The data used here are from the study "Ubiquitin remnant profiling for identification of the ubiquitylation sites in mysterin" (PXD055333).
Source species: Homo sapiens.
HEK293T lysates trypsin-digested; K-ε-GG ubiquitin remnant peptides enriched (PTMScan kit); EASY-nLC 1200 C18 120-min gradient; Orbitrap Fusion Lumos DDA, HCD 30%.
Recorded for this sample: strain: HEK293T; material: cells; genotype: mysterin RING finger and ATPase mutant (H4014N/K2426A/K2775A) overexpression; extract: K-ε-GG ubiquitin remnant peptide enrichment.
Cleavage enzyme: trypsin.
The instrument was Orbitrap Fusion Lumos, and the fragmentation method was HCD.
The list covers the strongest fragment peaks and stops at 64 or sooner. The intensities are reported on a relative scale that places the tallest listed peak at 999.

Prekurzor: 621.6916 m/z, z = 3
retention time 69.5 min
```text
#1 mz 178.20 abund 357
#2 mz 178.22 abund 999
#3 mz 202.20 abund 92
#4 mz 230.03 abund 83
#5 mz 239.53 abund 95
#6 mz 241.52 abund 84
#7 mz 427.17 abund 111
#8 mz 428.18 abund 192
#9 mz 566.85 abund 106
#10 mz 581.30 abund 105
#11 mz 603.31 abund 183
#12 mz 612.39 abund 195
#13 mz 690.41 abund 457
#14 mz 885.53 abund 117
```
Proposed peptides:
#1 GLQGQPPALFK(gg)PQLVR, weak, 60%
Measured neutral mass: 1862.053 Da
Identified fragments: b6 = 581.30 | y5 = 612.39 | y11²⁺ = 690.41